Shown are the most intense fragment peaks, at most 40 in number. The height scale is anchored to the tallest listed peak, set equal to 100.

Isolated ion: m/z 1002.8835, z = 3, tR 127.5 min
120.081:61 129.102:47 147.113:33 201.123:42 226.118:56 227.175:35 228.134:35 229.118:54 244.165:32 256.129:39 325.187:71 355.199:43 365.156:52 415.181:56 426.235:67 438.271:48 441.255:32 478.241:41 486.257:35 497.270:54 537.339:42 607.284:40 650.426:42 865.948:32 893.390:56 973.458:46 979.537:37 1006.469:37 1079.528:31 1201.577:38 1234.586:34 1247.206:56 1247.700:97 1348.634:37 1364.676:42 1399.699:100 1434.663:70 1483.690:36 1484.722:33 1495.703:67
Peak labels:
  147.113 y1
  865.948 y17^2
  1247.206 y24^2
  229.118 b2
  415.181 b4
  129.102 y1-H2O
  201.123 a2
  1247.700 y24^2 13C
Likeliest peptide: VEEGVPQVLVLISAGPSSDEIRDSVVALK
Assignment confidence: 60%
Observed mass: 3005.629 Da

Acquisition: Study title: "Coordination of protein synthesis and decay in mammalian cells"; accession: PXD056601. The analysed material came from Mus musculus. The study asks how changes in global protein synthesis rates alter protein degradation and dilution rates in mammalian cells. It combines live-cell imaging and modelling with label-free proteomics of mouse fibroblasts (NIH/3T3) and mouse embryonic stem cells (CGR8) treated with cycloheximide or DMSO vehicle. Digested with trypsin. Precursors were fragmented using HCD; instrument: Orbitrap Exploris 480.